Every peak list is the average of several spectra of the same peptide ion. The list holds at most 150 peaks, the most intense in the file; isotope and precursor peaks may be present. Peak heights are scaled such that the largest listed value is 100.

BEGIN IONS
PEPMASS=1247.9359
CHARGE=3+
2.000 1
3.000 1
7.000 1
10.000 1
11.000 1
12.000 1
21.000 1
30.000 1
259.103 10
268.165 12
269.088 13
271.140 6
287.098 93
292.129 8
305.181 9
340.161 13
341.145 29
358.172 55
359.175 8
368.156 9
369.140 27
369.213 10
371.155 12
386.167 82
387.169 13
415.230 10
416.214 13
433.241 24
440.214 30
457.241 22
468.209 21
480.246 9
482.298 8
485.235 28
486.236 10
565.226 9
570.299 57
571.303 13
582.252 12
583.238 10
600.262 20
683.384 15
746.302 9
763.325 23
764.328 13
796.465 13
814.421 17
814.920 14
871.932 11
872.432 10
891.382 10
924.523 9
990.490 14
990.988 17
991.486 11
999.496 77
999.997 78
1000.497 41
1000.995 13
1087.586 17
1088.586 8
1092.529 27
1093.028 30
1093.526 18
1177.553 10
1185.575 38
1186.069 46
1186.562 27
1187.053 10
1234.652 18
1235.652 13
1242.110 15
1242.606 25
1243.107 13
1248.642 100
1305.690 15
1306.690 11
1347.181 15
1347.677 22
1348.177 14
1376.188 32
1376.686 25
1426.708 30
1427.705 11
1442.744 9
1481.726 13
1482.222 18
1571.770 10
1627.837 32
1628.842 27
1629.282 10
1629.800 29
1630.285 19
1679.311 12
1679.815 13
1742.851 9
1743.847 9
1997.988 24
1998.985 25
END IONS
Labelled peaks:
305.181 y3 +GTK
433.241 y4 +Q
570.299 y5 +H
683.384 y6 +I
796.465 y7 +L
924.523 y8 +Q
1087.586 y9 +Y
1234.652 y10 +F
1305.690 y11 +A
1442.744 y12 +H
1627.837 y14 +GQ
814.421 y14++
1742.851 y15 +N[Deamidated]
871.932 y15++
1997.988 y18 +PGT
999.496 y18++
1092.529 y20++ +GE
1185.575 y21++ +W
1242.110 y22++ +I
1347.181 y24++ +PI
1571.770 y28++
1629.282 y29++ +D
287.098 b3 +N[Deamidated]GN
386.167 b4 +V
485.235 b5 +V
600.262 b6 +D
763.325 b7 +Y
891.382 b8 +Q
415.230 y4-H2O
416.214 y4-NH3
990.490 y18-H2O++
1481.726 y27-NH3++
269.088 b3-H2O
368.156 b4-H2O
369.140 b4-NH3
468.209 b5-NH3
582.252 b6-H2O
583.238 b6-NH3
746.302 b7-NH3
259.103 a3
358.172 a4
457.241 a5
268.165 internal GPI
271.140 internal GNV
292.129 internal YQ
341.145 internal GEPG
369.213 internal TGPI
371.155 internal PGTN[Deamidated]
486.236 internal IWGE
359.175 a4 13C
387.169 b4 13C
571.303 y5 13C
764.328 b7 13C
814.920 y14++ 13C
872.432 y15++ 13C
990.988 y18-H2O++ 13C
991.486 y18-H2O++ 13C2
999.997 y18++ 13C
1000.497 y18++ 13C2
1000.995 y18++ 13C3
1088.586 y9 13C
1093.028 y20++ 13C
1093.526 y20++ 13C2
1186.069 y21++ 13C
1186.562 y21++ 13C2
1187.053 y21++ 13C3
1235.652 y10 13C
1242.606 y22++ 13C
1243.107 y22++ 13C2
1306.690 y11 13C
1347.677 y24++ 13C
1348.177 y24++ 13C2
1482.222 y27-NH3++ 13C
1628.842 y14 13C
1629.800 y29++ 13C
1630.285 y29++ 13C2
1743.847 y15 13C
1998.985 y18 13C
Peptide call: N[Deamidated]GNVVDYQTGPIIWGEPGTN[Deamidated]GQHAFYQLIHQGTK
Probability correct: 75%
Competing matches: NGN[Deamidated]VVDYQTGPIIWGEPGTN[Deamidated]GQHAFYQLIHQGTK (confidence 20%)
Protein match: Glucose-6-phosphate isomerase (pgi, P0A6T1)
Species: Escherichia coli

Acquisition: Species: Escherichia coli. Fragmentation method: HCD.